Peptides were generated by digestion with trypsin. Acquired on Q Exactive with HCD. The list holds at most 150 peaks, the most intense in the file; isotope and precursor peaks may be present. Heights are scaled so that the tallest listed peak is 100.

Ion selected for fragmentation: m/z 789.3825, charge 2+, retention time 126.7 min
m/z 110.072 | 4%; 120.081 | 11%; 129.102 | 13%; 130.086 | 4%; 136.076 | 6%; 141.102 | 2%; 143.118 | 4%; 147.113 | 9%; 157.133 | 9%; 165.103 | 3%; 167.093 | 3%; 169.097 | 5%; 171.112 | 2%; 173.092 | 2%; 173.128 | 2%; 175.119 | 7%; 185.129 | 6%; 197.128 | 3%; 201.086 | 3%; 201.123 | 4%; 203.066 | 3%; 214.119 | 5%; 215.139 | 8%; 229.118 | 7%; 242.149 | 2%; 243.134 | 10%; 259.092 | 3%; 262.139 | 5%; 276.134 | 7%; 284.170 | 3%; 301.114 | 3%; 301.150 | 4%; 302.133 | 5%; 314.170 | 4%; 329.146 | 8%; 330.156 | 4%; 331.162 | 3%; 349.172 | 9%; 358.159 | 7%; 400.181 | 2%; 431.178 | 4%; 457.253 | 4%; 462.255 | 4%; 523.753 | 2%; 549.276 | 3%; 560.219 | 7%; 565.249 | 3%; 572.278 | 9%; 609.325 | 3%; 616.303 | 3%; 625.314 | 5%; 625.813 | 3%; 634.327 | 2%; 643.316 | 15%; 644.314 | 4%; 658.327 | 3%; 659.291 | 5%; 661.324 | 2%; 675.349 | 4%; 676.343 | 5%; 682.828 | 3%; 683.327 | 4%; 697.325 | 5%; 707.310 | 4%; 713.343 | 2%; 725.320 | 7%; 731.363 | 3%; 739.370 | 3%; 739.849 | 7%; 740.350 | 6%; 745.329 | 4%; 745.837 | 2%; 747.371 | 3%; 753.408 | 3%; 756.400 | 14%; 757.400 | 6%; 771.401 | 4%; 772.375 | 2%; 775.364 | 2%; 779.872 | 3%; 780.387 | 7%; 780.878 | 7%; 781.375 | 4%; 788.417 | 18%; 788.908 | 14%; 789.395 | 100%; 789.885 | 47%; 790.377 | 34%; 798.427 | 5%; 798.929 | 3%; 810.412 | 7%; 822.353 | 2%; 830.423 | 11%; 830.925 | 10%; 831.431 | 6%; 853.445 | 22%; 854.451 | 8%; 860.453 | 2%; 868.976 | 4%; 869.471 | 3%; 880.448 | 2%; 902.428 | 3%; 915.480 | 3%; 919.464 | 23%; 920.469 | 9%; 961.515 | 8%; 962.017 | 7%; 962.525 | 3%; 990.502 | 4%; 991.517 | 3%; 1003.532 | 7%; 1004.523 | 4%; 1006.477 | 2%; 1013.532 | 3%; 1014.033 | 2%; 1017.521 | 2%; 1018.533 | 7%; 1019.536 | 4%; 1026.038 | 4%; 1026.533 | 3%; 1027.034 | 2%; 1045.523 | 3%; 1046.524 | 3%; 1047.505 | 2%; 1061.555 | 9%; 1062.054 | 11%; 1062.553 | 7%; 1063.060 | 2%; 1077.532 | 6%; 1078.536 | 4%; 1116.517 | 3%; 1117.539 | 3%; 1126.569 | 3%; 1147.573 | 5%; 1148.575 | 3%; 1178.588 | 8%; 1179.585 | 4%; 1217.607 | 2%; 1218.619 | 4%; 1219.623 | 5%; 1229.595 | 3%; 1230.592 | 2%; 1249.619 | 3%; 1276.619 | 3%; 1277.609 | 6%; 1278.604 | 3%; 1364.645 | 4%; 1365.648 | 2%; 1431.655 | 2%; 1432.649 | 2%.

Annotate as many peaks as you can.
* 147.11 = y1
* 262.14 = y2
* 349.17 = y3
* 462.26 = y4
* 609.33 = y5
* 756.40 = y6
* 853.45 = y7
* 990.50 = y8
* 1077.53 = y9
* 1178.59 = y10
* 1249.62 = y11
* 625.31 = y11²⁺
* 1364.65 = y12
* 682.83 = y12²⁺
* 739.85 = y13²⁺
* 214.12 = b2
* 329.15 = b3
* 400.18 = b4
* 725.32 = b7
* 1116.52 = b10
* 1229.60 = b11
* 1431.66 = b13
* 129.10 = y1-H2O
* 130.09 = y1-NH3
* 331.16 = y3-H2O
* 739.37 = y6-NH3
* 616.30 = y11-H2O²⁺
* 707.31 = b7-H2O
* 301.15 = a3
* 697.33 = a7
* 780.88 = prec-NH3²⁺
* 301.11 = NDA internal
* 110.07 = immonium H
* 120.08 = immonium F
* 625.81 = y11²⁺+i
* 683.33 = y12²⁺+i
* 740.35 = y13²⁺+i
* 757.40 = y6+i
* 781.38 = prec-NH3²⁺+i
* 854.45 = y7+i
* 1078.54 = y9+i
* 1179.59 = y10+i
* 1230.59 = b11+i
* 1365.65 = y12+i
* 1432.65 = b13+i

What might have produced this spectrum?
VNDATSHPFFLSDK
Match probability: 99%